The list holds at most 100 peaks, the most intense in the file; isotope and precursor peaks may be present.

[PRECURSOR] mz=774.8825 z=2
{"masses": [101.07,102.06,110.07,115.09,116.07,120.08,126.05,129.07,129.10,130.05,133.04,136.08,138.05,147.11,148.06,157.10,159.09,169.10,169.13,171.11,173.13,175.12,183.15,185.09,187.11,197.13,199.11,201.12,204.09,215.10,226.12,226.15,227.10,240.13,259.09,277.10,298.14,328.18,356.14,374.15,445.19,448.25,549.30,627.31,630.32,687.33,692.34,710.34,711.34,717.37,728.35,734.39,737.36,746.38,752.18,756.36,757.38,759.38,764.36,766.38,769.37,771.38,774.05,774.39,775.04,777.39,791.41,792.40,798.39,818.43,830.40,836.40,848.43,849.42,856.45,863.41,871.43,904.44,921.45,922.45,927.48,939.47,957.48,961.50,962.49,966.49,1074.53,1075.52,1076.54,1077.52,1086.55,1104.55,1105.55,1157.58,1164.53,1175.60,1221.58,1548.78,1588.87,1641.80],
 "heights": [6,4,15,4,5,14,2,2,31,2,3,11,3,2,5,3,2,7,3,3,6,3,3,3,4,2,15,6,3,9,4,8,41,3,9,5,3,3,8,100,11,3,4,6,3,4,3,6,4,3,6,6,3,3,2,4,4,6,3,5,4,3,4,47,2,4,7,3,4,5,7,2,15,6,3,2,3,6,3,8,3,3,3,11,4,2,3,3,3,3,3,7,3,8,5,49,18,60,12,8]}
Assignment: VDIGGGQTKTFAPEE - confident
Modified residues: none | Share of listed intensity explained: 39% | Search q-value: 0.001 | Taxon: Mus musculus
Fragment annotation: 101.07 (Imm-Q), 102.06 (Imm-E), 120.08 (Imm-F), 130.05 (y1-H2O), 148.06 (y1), 187.11 (a2), 215.10 (b2), 259.09 (y2-H2O), 277.10 (y2), 298.14 (internal-APE), 328.18 (b3), 356.14 (y3-H2O), 374.15 (y3), 445.19 (y4), 448.25 (internal-KTFA), 627.31 (b7), 692.34 (b14-H2O(2+)), 710.34 (b8-H2O), 711.34 (b8-NH3), 728.35 (b8), 856.45 (b9), 904.44 (y8-H2O), 922.45 (y8), 1086.55 (b11-H2O), 1104.55 (b11), 1157.58 (b12-H2O), 1175.60 (b12), 1221.58 (y12)

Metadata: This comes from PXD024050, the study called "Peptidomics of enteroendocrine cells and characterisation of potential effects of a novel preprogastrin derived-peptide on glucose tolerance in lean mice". The sample comes from Mus musculus. The spectra come from peptides that were not subjected to protease digestion. Mass spectrometer used: Q Exactive.